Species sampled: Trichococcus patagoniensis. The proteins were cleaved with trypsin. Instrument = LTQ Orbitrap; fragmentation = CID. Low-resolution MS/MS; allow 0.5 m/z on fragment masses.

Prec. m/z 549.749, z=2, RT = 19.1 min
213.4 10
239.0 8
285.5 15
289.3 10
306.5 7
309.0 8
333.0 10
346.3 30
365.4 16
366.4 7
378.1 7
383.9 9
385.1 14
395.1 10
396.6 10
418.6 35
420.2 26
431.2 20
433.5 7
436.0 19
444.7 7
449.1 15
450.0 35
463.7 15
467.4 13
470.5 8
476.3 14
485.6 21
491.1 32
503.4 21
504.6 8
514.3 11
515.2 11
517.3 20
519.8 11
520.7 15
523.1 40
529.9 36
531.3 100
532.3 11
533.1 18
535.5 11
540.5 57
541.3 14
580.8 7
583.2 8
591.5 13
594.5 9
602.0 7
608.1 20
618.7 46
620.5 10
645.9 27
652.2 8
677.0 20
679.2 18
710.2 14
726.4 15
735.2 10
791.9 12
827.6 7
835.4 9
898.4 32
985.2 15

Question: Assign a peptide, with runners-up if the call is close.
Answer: ISYDEAMNR
Chance of being right: 0.99

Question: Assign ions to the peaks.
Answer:
540.5: prec-H2O(2+)
450.0: y7(2+)
898.4: y7
491.1: y4
420.2: y3
608.1: b5
679.2: b6
985.2: y8
289.3: y2
735.2: y6
602.0: y5-H2O

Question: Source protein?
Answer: Aspartate--tRNA ligase (aspS, A0A2T5IKC0), residues 276 to 284.